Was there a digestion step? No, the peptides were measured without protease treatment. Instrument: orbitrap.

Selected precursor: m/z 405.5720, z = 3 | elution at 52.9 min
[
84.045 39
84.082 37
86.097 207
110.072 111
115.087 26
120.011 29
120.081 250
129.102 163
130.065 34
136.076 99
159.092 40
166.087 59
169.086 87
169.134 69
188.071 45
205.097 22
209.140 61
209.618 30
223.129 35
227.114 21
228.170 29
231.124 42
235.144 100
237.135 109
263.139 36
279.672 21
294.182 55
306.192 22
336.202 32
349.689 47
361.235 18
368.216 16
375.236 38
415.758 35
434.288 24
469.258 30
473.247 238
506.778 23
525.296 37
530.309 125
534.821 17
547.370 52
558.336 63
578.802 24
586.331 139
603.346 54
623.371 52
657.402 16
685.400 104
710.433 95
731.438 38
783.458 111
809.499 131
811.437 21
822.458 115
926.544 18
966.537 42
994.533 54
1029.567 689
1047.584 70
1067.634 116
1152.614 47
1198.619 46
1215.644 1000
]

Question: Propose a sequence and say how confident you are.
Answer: SRTQIVHVKF - 0.99

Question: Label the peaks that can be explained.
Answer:
- 84.045: Imm-Q-NH3
- 84.082: Imm-K-NH3
- 86.097: Imm-L/I
- 110.072: Imm-H
- 120.081: Imm-F
- 166.087: y1
- 227.114: b2-NH3
- 294.182: y2
- 336.202: int VHV
- 473.247: b4
- 530.309: y4
- 558.336: a5
- 586.331: b5
- 657.402: a6
- 685.400: b6
- 822.458: b7

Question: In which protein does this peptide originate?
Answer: Protein sel-1 homolog 3 (SEL1L3, Q68CR1), residues 141 to 150.

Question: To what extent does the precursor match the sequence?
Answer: m/z (calc) = 405.5717; error = +0.8 ppm.

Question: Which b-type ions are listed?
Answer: b4, b5, b6 and b7.